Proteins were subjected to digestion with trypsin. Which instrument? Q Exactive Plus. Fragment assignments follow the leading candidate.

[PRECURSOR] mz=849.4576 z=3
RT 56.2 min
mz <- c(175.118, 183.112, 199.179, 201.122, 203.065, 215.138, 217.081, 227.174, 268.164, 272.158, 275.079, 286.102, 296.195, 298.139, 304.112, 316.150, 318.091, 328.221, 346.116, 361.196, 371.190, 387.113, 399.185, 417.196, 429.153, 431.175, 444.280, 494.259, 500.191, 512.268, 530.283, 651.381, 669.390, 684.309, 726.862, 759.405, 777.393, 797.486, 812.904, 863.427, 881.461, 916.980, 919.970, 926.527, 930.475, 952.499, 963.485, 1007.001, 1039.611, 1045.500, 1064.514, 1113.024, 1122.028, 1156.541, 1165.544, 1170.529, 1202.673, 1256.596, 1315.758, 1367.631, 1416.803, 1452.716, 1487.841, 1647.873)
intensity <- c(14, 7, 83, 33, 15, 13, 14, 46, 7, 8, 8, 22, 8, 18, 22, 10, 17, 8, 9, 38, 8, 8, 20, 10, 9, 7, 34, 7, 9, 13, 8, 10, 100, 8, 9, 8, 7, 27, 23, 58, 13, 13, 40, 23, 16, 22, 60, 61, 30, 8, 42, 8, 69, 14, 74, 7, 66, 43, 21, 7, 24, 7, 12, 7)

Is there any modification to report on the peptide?
Affirmative: carbamidomethylation on C10.

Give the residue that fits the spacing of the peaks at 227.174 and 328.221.
With a residue mass of 101.048, threonine (T) matches the gap of 101.047.

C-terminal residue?
Lysine, i.e. K.

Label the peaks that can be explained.
y4 (444.280), y7 (669.390), y8 (797.486), y9 (926.527), y10 (1039.611), y11 (1202.673), y12 (1315.758), y13 (1416.803), y14 (1487.841), y15 (1647.873), y16++ (881.461), y17++ (916.980), y18++ (952.499), b2 (227.174), b3 (328.221), b5 (530.283), y7-H2O (651.381), b5-H2O (512.268), b17-H2O++ (930.475), a2 (199.179), internal SIA (272.158), internal TDS-H2O (286.102), internal DSI-H2O (298.139), internal TDS (304.112), internal DSI (316.150), internal ANC[Carbamidomethyl] (346.116), internal LTDS (417.196)

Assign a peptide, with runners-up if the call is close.
LLTDSIAANC[Carbamidomethyl]ATIYLEKPGAPTVK
ID confidence: 0.99
Also possible: none

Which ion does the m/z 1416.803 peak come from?
Ion y13 is the peak at m/z 1416.803: the last 13 residues (TIYLEKPGAPTVK), charge 1+.